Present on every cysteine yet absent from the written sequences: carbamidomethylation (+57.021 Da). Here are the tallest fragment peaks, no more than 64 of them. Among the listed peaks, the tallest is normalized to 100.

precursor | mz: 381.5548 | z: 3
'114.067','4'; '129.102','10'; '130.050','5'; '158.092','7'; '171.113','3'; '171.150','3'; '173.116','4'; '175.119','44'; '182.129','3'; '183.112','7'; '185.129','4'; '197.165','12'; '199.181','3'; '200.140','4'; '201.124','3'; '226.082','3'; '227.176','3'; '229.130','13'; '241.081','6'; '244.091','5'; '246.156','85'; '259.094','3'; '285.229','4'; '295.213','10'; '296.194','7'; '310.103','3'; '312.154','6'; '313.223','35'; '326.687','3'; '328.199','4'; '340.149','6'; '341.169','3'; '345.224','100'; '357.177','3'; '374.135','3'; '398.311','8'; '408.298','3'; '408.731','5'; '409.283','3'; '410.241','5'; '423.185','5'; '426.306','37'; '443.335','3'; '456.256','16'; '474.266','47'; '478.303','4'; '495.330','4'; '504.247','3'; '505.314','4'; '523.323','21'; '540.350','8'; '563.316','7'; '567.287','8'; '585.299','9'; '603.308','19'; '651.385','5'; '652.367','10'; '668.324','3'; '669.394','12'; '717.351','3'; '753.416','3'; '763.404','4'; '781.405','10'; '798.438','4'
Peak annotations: 345.22 = y3; 246.16 = y2; 474.27 = y4; 175.12 = y1; 426.31 = b4; 313.22 = b3; 523.32 = b5-NH3; 603.31 = y5; 456.26 = y4-H2O; 229.13 = y2-NH3; 669.39 = b6; 295.21 = b3-H2O; 652.37 = b6-NH3; 781.41 = b7-NH3; 585.30 = y5-H2O; 540.35 = b5; 398.31 = a4; 158.09 = y1-NH3; 183.11 = b2-NH3; 296.19 = b3-NH3; 241.08 = EE-H2O internal; 244.09 = NE internal; 651.39 = b6-H2O; 798.44 = b7; 328.20 = y3-NH3; 200.14 = b2; 185.13 = AL internal; 173.12 = y3²⁺; 285.23 = a3; 408.30 = b4-H2O; 182.13 = b2-H2O; 226.08 = NE-H2O internal; 357.18 = LNE internal; 259.09 = EE internal; 326.69 = b6-NH3²⁺; 409.28 = b4-NH3; 171.11 = VA internal; 199.18 = LL-CO internal; 227.18 = LL internal; 717.35 = y6
Peptide: KALLNEEVAR, probability 99%
Mods: none | Molecular formula: C49H87N15O16 | Calculated mass: 1141.6455 Da | Mass error: -2.6 ppm | Matched intensity: 84% | Precursor neutral mass: 1141.643 Da | Residues whose order the peaks leave open: K1-A2

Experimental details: The sample was obtained from Homo sapiens. Protein cleavage by trypsin. Peptides were fragmented with HCD.